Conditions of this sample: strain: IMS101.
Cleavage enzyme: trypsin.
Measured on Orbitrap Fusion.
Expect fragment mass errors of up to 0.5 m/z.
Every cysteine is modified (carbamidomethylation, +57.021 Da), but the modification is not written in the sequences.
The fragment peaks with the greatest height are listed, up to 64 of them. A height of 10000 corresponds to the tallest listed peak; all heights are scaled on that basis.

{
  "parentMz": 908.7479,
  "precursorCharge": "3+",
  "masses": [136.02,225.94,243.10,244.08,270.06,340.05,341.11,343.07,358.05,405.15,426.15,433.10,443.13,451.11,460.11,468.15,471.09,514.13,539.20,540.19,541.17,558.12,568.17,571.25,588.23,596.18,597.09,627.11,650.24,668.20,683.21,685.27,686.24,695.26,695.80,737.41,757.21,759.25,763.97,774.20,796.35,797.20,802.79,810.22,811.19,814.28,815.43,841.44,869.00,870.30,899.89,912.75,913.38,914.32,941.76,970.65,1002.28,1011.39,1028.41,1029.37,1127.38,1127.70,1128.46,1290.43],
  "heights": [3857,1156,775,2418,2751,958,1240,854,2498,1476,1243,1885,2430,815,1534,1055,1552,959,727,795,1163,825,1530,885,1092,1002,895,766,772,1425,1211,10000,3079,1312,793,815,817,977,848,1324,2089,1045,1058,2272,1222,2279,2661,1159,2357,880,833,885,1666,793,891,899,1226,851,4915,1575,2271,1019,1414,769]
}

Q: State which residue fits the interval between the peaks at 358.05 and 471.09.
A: The peaks are 113.04 apart, matching leucine or isoleucine (L/I) with residue mass 113.08.

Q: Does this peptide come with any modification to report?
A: No.

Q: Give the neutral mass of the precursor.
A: Neutral mass = 3 × (m/z − 1.00728) = 2723.222 Da.

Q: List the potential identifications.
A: NENISDTLDPGDYYVDVEPQNQAK (99%)

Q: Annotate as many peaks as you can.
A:
mz,ion
460.11,y4
588.23,y5
685.27,y6
343.07,y6^2+
814.28,y7
913.38,y8
1028.41,y9
1290.43,y11
1127.70,y20^2+
244.08,b2
358.05,b3
471.09,b4
558.12,b5
774.20,b7
1002.28,b9
668.20,y6-NH3
225.94,b2-H2O
340.05,b3-H2O
540.19,b5-H2O
541.17,b5-NH3
757.21,b7-NH3
870.30,b8-NH3
627.11,b12-H2O^2+
443.13,y4-NH3 or a4
1011.39,y9-NH3 or b18-H2O^2+
136.02,imm(Y)
686.24,y6 13C
914.32,y8 13C
1029.37,y9 13C

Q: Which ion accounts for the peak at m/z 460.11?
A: Peak m/z 460.11 -> y4: the last 4 residues (NQAK), charge 1+.